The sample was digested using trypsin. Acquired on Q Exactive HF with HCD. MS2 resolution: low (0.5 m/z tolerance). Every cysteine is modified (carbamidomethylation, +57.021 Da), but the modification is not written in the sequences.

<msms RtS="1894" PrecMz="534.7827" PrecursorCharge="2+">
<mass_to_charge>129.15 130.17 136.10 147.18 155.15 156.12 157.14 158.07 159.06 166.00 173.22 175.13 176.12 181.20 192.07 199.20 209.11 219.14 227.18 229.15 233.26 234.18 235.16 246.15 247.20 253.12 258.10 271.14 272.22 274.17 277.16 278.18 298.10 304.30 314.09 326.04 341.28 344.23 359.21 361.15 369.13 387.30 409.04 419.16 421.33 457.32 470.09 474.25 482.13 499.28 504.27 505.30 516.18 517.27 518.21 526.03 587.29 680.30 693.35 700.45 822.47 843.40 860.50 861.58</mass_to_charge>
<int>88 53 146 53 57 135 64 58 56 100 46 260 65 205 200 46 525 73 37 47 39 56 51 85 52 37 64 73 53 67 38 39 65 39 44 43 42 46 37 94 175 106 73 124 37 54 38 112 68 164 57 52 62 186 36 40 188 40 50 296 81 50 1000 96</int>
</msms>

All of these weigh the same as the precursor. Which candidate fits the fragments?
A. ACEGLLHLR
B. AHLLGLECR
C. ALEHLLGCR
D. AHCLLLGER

D

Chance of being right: 99%
Fragment assignments:
175.13: y1
304.30: y2
361.15: y3
474.25: y4
587.29: y5
700.45: y6
860.50: y7
499.28: y8++
209.11: b2
369.13: b3
482.13: b4
344.23: y3-NH3
457.32: y4-NH3
843.40: y7-NH3
192.07: b2-NH3
181.20: a2
861.58: y7 iso1